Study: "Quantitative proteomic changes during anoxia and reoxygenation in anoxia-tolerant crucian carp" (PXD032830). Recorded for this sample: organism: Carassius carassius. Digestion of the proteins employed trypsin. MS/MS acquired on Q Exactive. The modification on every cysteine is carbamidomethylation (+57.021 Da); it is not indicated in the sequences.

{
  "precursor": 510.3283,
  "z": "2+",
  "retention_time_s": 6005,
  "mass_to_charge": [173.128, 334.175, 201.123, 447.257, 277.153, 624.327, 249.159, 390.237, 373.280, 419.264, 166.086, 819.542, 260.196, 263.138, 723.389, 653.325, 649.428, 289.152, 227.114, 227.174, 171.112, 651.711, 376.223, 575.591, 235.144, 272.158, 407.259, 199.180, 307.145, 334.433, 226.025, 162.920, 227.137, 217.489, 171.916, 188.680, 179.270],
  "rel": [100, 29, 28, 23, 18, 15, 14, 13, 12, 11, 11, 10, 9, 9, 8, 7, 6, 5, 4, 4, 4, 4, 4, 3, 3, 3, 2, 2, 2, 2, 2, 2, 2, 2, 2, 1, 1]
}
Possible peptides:
1. SLAVYILIK, near certain
Matched intensity: 77%; Cleavages seen: 5 of 8; Specificity: one end was not made by the enzyme
Peak labels:
ion	m/z
y2	260.196
y3	373.280
y5	649.428
y7	819.542
b2	201.123
b3	272.158
a2	173.128
internal-AV	171.112
internal-IL-28	199.180
internal-IL	227.174
internal-VY-28	235.144
internal-YI-28	249.159
internal-VY	263.138
internal-YI	277.153
internal-AVY	334.175
internal-VYI	376.223
internal-YIL	390.237
internal-LAVY	447.257